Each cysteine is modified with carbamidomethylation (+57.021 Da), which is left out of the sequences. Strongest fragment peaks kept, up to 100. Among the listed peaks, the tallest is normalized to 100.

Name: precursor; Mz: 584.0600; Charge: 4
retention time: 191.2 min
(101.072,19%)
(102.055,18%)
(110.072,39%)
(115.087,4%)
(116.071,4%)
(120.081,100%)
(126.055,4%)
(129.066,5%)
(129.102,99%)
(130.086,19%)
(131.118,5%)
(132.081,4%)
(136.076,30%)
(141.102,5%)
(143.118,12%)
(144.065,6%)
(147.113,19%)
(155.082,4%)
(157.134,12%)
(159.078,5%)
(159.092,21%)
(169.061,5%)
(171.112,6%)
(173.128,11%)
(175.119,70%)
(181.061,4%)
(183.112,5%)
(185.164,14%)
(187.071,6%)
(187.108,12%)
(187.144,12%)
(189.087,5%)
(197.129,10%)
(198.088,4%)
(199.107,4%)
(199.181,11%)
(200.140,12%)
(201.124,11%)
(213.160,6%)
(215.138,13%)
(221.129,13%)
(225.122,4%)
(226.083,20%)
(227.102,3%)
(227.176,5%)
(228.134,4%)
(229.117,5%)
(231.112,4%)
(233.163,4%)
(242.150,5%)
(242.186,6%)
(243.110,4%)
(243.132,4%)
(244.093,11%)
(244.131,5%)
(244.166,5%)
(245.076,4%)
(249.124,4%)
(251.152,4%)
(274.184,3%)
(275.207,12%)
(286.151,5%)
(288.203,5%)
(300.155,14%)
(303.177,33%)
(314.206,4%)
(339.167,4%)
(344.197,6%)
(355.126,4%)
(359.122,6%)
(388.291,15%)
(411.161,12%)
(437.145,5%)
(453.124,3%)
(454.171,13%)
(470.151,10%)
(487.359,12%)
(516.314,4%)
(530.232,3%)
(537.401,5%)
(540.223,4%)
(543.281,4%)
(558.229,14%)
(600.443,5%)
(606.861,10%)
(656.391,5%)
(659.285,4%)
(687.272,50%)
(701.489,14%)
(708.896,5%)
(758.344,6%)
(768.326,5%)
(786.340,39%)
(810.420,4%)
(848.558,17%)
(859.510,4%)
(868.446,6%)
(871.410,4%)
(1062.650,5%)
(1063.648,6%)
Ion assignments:
147.113,y1 +K
275.207,y2 +K
388.291,y3 +L
487.359,y4 +V
600.443,y5 +L
701.489,y6 +T
848.558,y7 +F
1062.650,y9 +DV
411.161,b4
558.229,b5 +F
687.272,b6 +E
786.340,b7 +V
129.102,y1-H2O
130.086,y1-NH3
708.896,y12-NH3(2+)
540.223,b5-H2O
768.326,b7-H2O
189.087,a2
530.232,a5
758.344,a7
314.206,internal TLV
359.122,internal NED
101.072,Imm-Q
102.055,Imm-E
110.072,Imm-H
120.081,Imm-F
1063.648,y9 13C
Best match: DTGHFEVLQNEDVFTLVLKK via the M+1 peak (confidence 85%)
Modified residues: none | Chemical formula: C106H166N26O33 | Theoretical neutral mass: 2331.2111 Da | Explained intensity: 48% | Bonds covered: 12 of 19 | Taxon: Homo sapiens | Measured neutral mass: 2332.211 Da (M+1 peak) | Stretches of unproven order: D1-H4, L8-E11, D12-V13

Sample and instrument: organism=Homo sapiens. The sample: material: fibroblast cells; treatment: interleukin 1-beta; extract: nuclear protein fraction; method: data-dependent LC-MS/MS, Q Exactive, label-free. Digestion of the proteins employed trypsin. These are HCD spectra.